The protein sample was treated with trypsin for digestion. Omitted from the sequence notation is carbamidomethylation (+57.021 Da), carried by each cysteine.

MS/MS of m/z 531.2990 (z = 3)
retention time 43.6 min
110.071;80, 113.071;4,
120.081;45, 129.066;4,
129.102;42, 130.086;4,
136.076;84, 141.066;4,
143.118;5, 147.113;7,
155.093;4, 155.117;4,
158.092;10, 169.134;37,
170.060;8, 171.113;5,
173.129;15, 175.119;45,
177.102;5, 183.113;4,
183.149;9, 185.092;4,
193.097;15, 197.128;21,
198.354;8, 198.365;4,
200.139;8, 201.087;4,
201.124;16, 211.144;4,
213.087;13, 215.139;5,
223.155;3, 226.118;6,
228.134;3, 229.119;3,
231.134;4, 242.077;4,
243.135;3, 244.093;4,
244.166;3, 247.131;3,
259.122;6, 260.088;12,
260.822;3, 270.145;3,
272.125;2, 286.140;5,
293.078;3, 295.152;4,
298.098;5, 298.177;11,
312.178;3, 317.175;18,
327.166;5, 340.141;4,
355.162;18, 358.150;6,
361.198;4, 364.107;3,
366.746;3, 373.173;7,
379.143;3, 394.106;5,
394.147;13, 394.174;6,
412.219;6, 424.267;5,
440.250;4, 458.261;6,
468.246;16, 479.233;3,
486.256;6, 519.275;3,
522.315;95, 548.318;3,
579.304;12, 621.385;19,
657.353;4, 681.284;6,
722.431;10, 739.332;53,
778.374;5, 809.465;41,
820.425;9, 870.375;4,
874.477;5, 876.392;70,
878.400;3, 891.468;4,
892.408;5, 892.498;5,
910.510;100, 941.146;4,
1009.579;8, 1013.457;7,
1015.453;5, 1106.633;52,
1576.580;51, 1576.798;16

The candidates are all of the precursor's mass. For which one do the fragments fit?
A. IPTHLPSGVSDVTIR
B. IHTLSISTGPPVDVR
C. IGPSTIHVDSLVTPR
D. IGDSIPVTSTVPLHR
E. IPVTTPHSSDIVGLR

It's D: IGDSIPVTSTVPLHR. Matching the b and y ions to the spectrum gives 2 for A, 2 for B, 2 for C, 13 for D and 2 for E.

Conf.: 99%
Fragment ions: 110.07 = immonium H | 143.12 = a2 | 158.09 = y1-NH3 | 171.11 = b2 | 175.12 = y1 | 242.08 = int(GDS-H2O) | 260.09 = int(GDS) | 286.14 = b3 | 295.15 = y2-NH3 | 298.18 = int(SIP) | 312.18 = y2 | 355.16 = b4-H2O | 373.17 = b4 | 458.26 = a5 | 468.25 = b5-H2O | 486.26 = b5 | 522.32 = y4 | 621.39 = y5 | 722.43 = y6 | 809.47 = y7 | 892.50 = y8-H2O | 910.51 = y8 | 1009.58 = y9 | 1106.63 = y10
Probably co-isolated: ISDKVNYANPDQAGYHHCAFWR/5 at m/z 530.65, with 201.12 = b2 | 361.20 = y2 | 579.30 = y4 | 657.35 = b6 | 739.33 = y5 | 820.43 = b7 | 876.39 = y6 | 1013.46 = y7